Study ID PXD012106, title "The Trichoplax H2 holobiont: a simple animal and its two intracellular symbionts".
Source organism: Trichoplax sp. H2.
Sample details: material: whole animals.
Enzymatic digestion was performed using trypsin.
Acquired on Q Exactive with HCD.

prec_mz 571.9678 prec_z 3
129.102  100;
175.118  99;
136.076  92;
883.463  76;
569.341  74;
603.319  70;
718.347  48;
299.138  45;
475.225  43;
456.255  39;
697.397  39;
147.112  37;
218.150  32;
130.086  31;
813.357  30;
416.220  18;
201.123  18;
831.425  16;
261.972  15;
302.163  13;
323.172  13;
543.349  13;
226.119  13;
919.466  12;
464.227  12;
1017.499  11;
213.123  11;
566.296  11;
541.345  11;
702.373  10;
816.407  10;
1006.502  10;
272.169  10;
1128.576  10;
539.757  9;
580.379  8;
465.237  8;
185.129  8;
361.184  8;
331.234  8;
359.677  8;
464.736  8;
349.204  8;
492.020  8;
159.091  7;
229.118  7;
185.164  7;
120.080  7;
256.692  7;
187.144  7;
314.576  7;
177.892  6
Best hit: RLEGIQADLDKNADR
Est. probability: 0.99
PTMs: none
Monoisotopic mass: 1712.8806 Da
Mass error: +0.6 ppm
Share of listed intensity explained: 50%
Bond coverage: 9 of 14
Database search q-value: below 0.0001
Stretches of unproven order: R1-G4, A7-D8, A13-D14
Ion assignments: 175.12: y1, 361.18: y3, 475.23: y4, 603.32: y5, 302.16: y5²⁺, 718.35: y6, 359.68: y6²⁺, 831.43: y7, 416.22: y7²⁺, 1017.50: y9, 456.26: b4, 569.34: b5, 697.40: b6, 349.20: b6²⁺, 883.46: b8, 541.35: a5, 566.30: precursor-NH3³⁺, 201.12: internal DL-CO, 229.12: internal DL